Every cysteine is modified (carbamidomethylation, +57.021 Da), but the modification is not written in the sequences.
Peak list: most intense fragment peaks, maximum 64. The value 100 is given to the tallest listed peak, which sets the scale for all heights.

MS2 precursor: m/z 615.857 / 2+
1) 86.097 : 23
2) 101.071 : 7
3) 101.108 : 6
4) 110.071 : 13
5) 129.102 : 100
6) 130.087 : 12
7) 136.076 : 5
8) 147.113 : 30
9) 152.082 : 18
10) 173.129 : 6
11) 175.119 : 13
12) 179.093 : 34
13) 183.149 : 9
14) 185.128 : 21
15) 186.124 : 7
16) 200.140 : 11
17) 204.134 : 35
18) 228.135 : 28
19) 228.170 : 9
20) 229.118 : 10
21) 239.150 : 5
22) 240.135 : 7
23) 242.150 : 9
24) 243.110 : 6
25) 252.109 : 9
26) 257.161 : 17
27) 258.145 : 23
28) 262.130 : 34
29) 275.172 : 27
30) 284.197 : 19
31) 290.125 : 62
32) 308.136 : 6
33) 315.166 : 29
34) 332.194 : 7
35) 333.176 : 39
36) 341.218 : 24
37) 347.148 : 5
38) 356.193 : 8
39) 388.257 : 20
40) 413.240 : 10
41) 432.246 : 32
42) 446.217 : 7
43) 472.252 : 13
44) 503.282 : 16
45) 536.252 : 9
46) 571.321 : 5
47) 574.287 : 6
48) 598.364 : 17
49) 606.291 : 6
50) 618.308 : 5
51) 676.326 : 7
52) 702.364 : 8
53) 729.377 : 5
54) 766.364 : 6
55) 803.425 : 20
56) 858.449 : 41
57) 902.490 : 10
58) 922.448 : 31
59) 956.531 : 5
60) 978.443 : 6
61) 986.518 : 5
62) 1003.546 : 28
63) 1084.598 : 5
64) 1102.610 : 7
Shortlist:
#1 KVTVGKDDIQK, probability 99%
Calculated mass: 1229.6980 Da | Share of listed intensity explained: 35% | Bonds covered: 9 of 10 | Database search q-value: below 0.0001 | Source protein: Myosin-11 (Myh11, O08638) | Order taken from the database: G5-K6
Assignments:
m/z 129.102: y(1)-H2O
m/z 147.113: y(1)
m/z 1003.546: y(9)
m/z 275.172: y(2)
m/z 86.097: L/I immonium
m/z 258.145: y(2)-NH3
m/z 803.425: y(7)
m/z 388.257: y(3)
m/z 257.161: y(2)-H2O
m/z 503.282: y(4)
m/z 130.087: y(1)-NH3
m/z 902.490: y(8)
m/z 228.170: b(2)
m/z 101.071: Q immonium
m/z 1102.610: y(10)
m/z 101.108: a(1)
m/z 618.308: y(5)
m/z 1084.598: b(10)
m/z 986.518: y(9)-NH3
m/z 729.377: y(6)-NH3

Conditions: The specimen is from Mus musculus. Whole brain lysate pretreated with GDP or GTPγS; anti-Gαo or control IgG crosslinked-bead IP; short SDS-PAGE gel plug, in-gel trypsin digestion; nanoACQUITY UPLC C18, Q Exactive Plus DDA HCD. Experimental condition: material: whole brain lysate immunoprecipitate; treatment: anti-Gαo IP, GTPγS; dose: 100 µM nucleotide; extract: gel plug in-gel tryptic digest. Digestion: trypsin. The instrument was Q Exactive Plus, and the fragmentation method was HCD.